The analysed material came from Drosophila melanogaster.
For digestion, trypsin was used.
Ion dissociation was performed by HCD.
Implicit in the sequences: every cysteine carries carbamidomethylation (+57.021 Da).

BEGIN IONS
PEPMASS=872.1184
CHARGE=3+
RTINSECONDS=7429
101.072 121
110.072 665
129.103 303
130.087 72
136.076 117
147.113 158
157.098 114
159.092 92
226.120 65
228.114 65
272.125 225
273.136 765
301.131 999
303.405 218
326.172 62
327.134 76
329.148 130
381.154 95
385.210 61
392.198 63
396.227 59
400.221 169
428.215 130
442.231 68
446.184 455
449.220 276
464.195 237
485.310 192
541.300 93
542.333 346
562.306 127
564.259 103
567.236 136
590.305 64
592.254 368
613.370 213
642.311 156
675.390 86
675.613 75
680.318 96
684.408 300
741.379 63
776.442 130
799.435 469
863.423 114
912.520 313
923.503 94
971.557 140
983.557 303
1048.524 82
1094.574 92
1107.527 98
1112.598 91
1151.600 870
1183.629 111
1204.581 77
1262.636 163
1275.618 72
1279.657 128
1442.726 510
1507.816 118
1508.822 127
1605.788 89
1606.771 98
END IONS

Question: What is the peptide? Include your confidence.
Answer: GVDGVLWGGHEPLNAEALDAAGPQLK
Estimated confidence: 99%

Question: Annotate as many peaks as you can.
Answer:
mz,ion
147.113,y(1)
485.310,y(4)
542.333,y(5)
613.370,y(6)
684.408,y(7)
799.435,y(8)
400.221,y(8)(2+)
912.520,y(9)
983.557,y(10)
1112.598,y(11)
1183.629,y(12)
1507.816,y(15)
157.098,b(2)
272.125,b(3)
329.148,b(4)
428.215,b(5)
541.300,b(6)
1107.527,b(11)
1204.581,b(12)
130.087,y(1)-NH3
129.103,a(2)
226.120,int. AGP
381.154,int. GGHE
385.210,int. DGVL
396.227,int. PLNA
101.072,imm. Q
110.072,imm. H
159.092,imm. W
1508.822,y(15)+i
Probably mixed in: HYYQPMFTLIGGGMK/2 at m/z 871.93, with b(2) 301.131, y(4) 392.198, y(5) 449.220, b(3) 464.195, y(6) 562.306, b(4) 592.254, y(7) 675.390, y(8) 776.442, y(9) 923.503, y(11) 1151.600, y(12) 1279.657, y(13) 1442.726, y(14) 1605.788